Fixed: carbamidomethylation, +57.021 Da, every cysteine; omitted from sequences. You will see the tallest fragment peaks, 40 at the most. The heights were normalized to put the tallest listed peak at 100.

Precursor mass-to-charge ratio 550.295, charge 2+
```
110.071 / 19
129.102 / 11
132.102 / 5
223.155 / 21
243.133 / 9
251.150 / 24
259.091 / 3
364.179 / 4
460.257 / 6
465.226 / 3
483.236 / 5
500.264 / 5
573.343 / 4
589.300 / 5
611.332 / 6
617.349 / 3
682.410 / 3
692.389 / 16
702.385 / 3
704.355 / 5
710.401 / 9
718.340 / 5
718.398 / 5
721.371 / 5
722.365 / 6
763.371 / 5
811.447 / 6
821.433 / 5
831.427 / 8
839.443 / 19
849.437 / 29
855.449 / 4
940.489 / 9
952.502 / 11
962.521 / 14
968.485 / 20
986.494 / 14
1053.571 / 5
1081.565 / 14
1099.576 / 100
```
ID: HLMTKVEEL
Conf.: very high, 99%
Modified residues: none; Theoretical neutral mass: 1098.5743 Da; Matched intensity: 77%; Backbone bonds with an ion: 8 of 8; Protein match: FK506-binding protein 15 (FKBP15, Q5T1M5); Order taken from the database: none
Fragment annotation: 1099.58 prec | 849.44 y7 | 251.15 b2 | 223.16 a2 | 968.49 b8 | 110.07 immonium H | 839.44 b7 | 692.39 b6-H2O | 962.52 y8 | 243.13 y2-H2O | 940.49 a8 | 710.40 b6 | 831.43 y7-H2O | 611.33 b5 | 811.45 a7 | 460.26 MTKV internal | 718.40 y6 | 821.43 b7-H2O | 483.24 b4 | 132.10 y1 | 364.18 b3-H2O | 617.35 y5 | 682.41 a6 | 465.23 b4-H2O | 259.09 EE internal

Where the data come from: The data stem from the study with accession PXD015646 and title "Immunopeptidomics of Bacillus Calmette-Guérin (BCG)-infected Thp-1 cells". PMA-differentiated THP-1 cells infected with BCG-GFP; lysis, immunoprecipitation with W6/32 (HLA class I), acid elution, RP-HPLC cleanup into two pooled fractions (odd/even); nanoLC-MS/MS on Orbitrap Fusion Lumos, HCD, searched with no enzyme specificity. The sample: organism: Homo sapiens infected with Mycobacterium bovis BCG; strain: THP-1; material: macrophage-like cells (PMA-differentiated); treatment: infection with BCG-GFP; extract: HLA class I-bound peptides (W6/32 immunoprecipitation); fraction: pooled odd HPLC fractions. Data were acquired on peptides that had not been treated with a protease. Recorded on Orbitrap Fusion Lumos.